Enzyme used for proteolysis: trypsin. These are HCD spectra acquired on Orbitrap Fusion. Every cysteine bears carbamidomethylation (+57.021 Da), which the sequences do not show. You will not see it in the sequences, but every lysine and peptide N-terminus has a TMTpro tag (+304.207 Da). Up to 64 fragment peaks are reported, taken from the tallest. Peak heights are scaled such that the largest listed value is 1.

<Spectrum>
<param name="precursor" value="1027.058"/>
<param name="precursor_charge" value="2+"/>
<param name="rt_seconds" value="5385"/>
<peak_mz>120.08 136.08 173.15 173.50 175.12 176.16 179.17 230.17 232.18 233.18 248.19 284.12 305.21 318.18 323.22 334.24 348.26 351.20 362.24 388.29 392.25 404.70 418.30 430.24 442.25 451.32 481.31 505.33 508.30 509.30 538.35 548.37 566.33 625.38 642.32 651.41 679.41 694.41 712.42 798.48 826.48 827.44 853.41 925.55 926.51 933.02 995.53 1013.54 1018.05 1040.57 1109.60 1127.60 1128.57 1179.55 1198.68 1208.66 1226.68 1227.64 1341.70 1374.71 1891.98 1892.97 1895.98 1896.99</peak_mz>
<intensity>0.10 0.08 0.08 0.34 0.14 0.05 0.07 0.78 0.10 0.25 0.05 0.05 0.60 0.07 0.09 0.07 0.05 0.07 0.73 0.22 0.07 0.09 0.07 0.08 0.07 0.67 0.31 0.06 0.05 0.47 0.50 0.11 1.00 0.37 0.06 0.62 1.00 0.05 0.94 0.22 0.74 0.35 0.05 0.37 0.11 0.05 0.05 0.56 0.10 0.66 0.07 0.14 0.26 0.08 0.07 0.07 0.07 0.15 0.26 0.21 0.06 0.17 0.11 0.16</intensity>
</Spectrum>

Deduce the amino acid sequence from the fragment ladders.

The precursor is at m/z 1027.058, its charge is 2+, and its neutral mass is 2052.101 Da.

Reading from the C-terminal end, the y series starts at water plus a proton (19.018):
y1 451.32: +432.30 = K(+304.21)
y2 538.35: +87.03 = S
y3 625.38: +87.03 = S
y4 712.42: +87.04 = S
y5 827.44: +115.02 = D
y6 926.51: +99.07 = V
y7 1013.54: +87.03 = S
y8 1128.57: +115.03 = D
y9 1227.64: +99.07 = V
y10 1374.71: +147.07 = F
Intact peptide (MH+) less the final y ion: 678.40 = a gap that this step does not resolve

The b ladder begins at 1.007 (a proton) and is read from the N-terminus:
b1 362.24: +361.23 = G with the terminal +304.21
b2 509.30: +147.06 = F
b3 566.33: +57.03 = G
b4 679.41: +113.08 = L/I
b5 826.48: +147.07 = F
b6 925.55: +99.07 = V
b7 1040.57: +115.02 = D
b8 1127.60: +87.03 = S
b9 1226.68: +99.08 = V
b10 1341.70: +115.02 = D

The matched sequence, GFGIFVDSVDSSSK, has a theoretical mass of 2052.102 Da. The steps do not tell L from I, so the letters chosen there are not shown by the ladders.

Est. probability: 99%
Matched peaks: b3 566.33, b4 679.41, y4 712.42, b5 826.48, b1 362.24, y1 451.32, b7 1040.57, a4 651.41, tag ion 305.21, y7 1013.54, y2 538.35, b2 509.30, y3 625.38, b6 925.55, y5 827.44, a2 481.31, y8 1128.57, b10 1341.70, a5 798.48, y10 1374.71, y9 1227.64, b8 1127.60, y6 926.51, immonium F 120.08, parent-H2O²⁺ 1018.05, a1 334.24, int(FGI) 318.18, b9-H2O 1208.66, b8-H2O 1109.60, b9 1226.68, a9 1198.68, y4-H2O 694.41, y7-H2O 995.53